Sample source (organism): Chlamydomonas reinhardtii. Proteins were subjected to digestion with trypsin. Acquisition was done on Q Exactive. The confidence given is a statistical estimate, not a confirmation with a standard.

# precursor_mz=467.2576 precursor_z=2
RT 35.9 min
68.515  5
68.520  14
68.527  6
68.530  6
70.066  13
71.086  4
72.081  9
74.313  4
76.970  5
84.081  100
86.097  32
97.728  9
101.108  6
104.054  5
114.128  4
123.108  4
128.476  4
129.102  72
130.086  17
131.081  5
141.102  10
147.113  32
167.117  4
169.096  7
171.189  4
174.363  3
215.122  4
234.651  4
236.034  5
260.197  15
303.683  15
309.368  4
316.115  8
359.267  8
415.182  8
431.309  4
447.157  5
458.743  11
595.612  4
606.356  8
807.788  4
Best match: KMDAEVLK
Confidence: good, 90%
PTMs: none | Error: +0.6 ppm | Intensity explained: 66% | Bond coverage: 3 of 7 | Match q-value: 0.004 | From protein: Large ribosomal subunit protein uL18 C-terminal eukaryotes domain-containing protein (CHLRE_14g621450v5, A8HP55) | Position in protein: 189-196 | Species: Chlamydomonas reinhardtii | Precursor neutral mass: 932.501 Da
Fragment annotation:
m/z 147.11: y1
m/z 260.20: y2
m/z 359.27: y3
m/z 129.10: y1-H2O
m/z 130.09: y1-NH3
m/z 101.11: a1
m/z 458.74: parent-NH3^2+
m/z 316.12: int(DAE)
m/z 415.18: int(DAEV)
m/z 447.16: int(MDAE)
m/z 72.08: Imm-V
m/z 84.08: Imm-K-NH3
m/z 86.10: Imm-L/I
m/z 104.05: Imm-M